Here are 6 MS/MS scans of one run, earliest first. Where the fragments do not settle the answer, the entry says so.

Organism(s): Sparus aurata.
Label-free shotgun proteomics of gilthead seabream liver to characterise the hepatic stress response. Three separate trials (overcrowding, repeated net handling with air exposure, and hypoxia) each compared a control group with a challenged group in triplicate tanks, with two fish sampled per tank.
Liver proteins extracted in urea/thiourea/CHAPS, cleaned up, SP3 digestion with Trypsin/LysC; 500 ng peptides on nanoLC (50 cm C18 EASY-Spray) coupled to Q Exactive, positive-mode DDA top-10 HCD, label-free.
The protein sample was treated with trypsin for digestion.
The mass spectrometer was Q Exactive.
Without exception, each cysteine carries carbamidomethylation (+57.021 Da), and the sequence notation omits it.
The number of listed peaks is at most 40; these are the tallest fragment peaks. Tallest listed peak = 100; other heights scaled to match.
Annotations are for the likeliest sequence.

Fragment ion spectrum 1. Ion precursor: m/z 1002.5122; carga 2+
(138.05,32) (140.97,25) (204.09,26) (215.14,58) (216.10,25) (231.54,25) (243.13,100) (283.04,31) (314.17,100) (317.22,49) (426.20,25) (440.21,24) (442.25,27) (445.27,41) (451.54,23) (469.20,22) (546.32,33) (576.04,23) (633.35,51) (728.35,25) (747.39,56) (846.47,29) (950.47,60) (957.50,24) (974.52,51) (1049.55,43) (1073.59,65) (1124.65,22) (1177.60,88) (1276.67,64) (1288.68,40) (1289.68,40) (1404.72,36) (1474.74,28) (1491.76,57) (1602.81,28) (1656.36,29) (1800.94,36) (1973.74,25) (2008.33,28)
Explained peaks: 215.14 [a2], 243.13 [b2], 728.35 [b6], 1276.67 [y11], 1404.72 [y12]
Sequence: LEQQTQASARELENMKK, 60%
Precursor neutral mass: 2003.010 Da

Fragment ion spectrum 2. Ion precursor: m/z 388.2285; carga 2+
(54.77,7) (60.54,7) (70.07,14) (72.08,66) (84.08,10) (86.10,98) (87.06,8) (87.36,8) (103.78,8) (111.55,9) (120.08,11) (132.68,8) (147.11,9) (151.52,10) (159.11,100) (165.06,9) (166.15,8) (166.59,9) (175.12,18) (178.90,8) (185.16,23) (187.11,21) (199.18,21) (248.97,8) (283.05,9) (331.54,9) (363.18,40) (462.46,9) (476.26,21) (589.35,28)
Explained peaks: 72.08 [imm V], 86.10 [imm L/I], 159.11 [a2], 175.12 [y1], 187.11 [b2], 363.18 [y3], 476.26 [y4], 589.35 [y5]
Sequence: SVLIMGR, 65%
Precursor neutral mass: 774.442 Da

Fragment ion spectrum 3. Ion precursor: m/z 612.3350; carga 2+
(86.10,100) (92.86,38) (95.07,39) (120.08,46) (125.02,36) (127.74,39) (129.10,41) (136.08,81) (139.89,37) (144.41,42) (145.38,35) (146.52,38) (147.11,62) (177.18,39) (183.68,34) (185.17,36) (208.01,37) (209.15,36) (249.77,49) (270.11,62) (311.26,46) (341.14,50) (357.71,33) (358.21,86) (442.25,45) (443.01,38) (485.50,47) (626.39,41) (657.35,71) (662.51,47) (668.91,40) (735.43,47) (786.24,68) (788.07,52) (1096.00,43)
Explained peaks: -
Sequence: not identified
Precursor neutral mass: 1222.655 Da

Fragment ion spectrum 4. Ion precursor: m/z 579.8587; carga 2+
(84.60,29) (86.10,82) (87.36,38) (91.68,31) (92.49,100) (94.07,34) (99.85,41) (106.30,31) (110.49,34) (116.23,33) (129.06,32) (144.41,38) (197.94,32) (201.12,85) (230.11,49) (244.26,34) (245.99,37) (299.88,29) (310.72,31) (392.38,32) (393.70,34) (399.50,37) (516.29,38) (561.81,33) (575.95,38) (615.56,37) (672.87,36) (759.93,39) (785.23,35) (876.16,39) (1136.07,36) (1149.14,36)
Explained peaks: -
Sequence: unknown
Precursor neutral mass: 1157.703 Da

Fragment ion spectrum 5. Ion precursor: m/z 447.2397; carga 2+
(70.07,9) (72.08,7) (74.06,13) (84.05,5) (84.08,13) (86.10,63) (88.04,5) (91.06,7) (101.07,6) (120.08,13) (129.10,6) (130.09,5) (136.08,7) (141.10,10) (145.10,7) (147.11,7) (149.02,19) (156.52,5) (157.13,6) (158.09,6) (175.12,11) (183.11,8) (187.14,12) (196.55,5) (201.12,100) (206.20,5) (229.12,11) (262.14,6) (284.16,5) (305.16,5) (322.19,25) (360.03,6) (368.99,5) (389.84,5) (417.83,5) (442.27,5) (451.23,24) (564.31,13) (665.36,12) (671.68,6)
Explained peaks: 74.06 [imm T], 84.05 [imm E-18], 86.10 [imm L/I], 88.04 [a1], 120.08 [imm F], 158.09 [y1-17], 175.12 [y1], 201.12 [a2], 229.12 [b2], 305.16 [y2-17], 322.19 [y2], 451.23 [y3], 564.31 [y4], 665.36 [y5]
Sequence: DLTLEFR, 90%
Elemental formula: C40H64N10O13; Precursor mass error: -0.7 ppm; Precursor neutral mass: 892.465 Da

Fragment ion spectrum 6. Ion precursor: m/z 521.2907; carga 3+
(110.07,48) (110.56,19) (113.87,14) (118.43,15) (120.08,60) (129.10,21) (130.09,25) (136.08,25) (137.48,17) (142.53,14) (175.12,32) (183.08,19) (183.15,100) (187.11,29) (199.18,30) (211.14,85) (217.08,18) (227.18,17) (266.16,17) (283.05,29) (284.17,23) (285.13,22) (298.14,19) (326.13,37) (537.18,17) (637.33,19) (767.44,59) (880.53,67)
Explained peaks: 110.07 [imm H], 129.10 [y1-18], 130.09 [y1-17], 217.08 [a2], 266.16 [y2-18], 284.17 [y2], 326.13 [b3-18], 637.33 [y5-17], 767.44 [y6], 880.53 [y7]
Sequence: EDVQPIILQELHK, 90%
Elemental formula: C70H116N18O22; Precursor mass error: -0.6 ppm; Precursor neutral mass: 1560.850 Da